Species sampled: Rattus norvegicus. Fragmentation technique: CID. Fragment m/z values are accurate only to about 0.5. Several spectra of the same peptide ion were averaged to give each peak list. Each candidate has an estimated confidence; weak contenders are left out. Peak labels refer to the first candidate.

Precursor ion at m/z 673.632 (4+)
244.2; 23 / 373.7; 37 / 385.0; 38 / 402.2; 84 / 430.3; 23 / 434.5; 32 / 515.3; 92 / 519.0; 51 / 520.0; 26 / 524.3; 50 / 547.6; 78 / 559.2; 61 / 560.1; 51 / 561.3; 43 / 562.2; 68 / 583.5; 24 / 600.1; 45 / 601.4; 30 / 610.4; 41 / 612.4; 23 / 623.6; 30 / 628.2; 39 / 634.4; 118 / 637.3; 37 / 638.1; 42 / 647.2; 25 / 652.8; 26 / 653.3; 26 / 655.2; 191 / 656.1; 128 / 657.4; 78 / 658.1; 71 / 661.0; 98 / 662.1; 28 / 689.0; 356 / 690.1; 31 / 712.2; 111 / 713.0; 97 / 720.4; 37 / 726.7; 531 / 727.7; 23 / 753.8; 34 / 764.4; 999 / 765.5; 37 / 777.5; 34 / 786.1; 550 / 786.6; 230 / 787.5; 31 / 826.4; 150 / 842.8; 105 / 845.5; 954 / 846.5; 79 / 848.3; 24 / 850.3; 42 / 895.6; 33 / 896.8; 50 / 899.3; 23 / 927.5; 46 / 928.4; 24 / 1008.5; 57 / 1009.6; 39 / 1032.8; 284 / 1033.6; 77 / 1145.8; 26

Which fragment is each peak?
  661.0 y11^2
  712.2 y12^2 +C
  786.1 y13^2 +F
  842.8 y14^2 +L
  927.5 y16^2 +GL
  1032.8 y18^2 +PI
  689.0 y18^3
  726.7 y19^3 +I
  1145.8 y20^2 +I
  764.4 y20^3
  826.4 y21^3 +W
  845.5 y22^3 +G
  402.2 b4
  515.3 b5 +I
  895.6 b9
  1008.5 b10 +L
  610.4 b6-18
  1009.6 b10 iso1

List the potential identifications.
1. SAGWIIPIGLLFCNLPEPRKPLEK: 0.99

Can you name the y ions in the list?
y11, y12, y13, y14, y16, y18, y19, y20, y21 and y22.